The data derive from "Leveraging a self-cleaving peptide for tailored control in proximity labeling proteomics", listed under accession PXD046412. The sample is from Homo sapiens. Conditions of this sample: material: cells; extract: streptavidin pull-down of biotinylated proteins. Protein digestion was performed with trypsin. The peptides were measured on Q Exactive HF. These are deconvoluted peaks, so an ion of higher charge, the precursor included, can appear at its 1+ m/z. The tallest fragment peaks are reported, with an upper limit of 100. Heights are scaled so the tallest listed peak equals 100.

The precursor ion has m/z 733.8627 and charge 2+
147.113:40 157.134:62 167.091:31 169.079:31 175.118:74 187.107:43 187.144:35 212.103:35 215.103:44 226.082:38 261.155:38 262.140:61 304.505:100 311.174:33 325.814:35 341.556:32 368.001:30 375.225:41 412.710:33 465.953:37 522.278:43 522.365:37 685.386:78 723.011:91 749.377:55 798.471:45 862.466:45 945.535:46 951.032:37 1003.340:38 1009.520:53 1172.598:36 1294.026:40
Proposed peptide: VDNEFLNM(+15.99)LLDK
P(correct): 0.99
Could also be: n/a
Modified residues: oxidation on M8; Chemical formula: C64H103N15O22S; Monoisotopic mass: 1465.7123 Da; Intensity explained: 36%; Bonds covered: 7 of 11; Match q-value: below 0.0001; Protein's organism: Homo sapiens; Residues whose order the peaks leave open: V1-D2, N3-E4, N7-L9
Peaks accounted for: y1 = 147.113, y2 = 262.140, y3 = 375.225, y6 = 749.377, y7 = 862.466, y8 = 1009.520, b2 = 215.103, y6-64 = 685.386, y7-64 = 798.471, y8-64 = 945.535, a2 = 187.107